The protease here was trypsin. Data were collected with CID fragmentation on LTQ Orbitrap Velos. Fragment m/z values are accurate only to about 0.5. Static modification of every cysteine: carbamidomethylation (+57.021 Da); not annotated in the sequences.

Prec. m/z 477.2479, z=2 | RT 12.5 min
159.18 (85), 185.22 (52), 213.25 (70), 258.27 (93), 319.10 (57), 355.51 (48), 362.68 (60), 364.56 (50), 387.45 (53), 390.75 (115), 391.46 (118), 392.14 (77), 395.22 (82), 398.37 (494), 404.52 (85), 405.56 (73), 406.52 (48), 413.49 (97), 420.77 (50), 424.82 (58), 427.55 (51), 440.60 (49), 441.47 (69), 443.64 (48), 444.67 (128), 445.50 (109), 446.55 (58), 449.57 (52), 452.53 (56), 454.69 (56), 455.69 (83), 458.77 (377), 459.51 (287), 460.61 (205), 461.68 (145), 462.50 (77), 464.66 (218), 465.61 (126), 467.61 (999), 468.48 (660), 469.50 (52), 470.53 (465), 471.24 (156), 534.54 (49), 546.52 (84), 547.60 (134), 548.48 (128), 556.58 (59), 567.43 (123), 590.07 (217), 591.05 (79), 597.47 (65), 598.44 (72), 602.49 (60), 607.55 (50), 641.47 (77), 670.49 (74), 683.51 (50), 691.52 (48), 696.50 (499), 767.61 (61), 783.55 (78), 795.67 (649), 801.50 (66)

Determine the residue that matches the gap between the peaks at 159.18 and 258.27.
The residue mass of valine (V) is 99.07, which matches the gap of 99.09.

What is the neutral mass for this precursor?
The expression (m/z − 1.00728) × 2 evaluates to 952.481 Da.

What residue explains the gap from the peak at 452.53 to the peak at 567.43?
The gap amounts to 114.90; the matching residue is aspartate (D) at residue mass 115.03.

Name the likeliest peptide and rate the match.
SAVEDEGLK(+6.02), probability 95%

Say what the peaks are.
795.67: y7+
696.50: y6+
398.37: y7++
567.43: y5+
258.27: b3+
159.18: b2+
783.55: b8-H2O+
801.50: b8+
452.53: y4+

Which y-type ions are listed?
y4, y5, y6 and y7.

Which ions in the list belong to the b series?
b2, b3 and b8.

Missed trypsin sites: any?
Missed cleavages: none.

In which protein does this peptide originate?
Heat shock 70 kDa protein 1A (HSPA1A, P0DMV8), residues 551 to 559.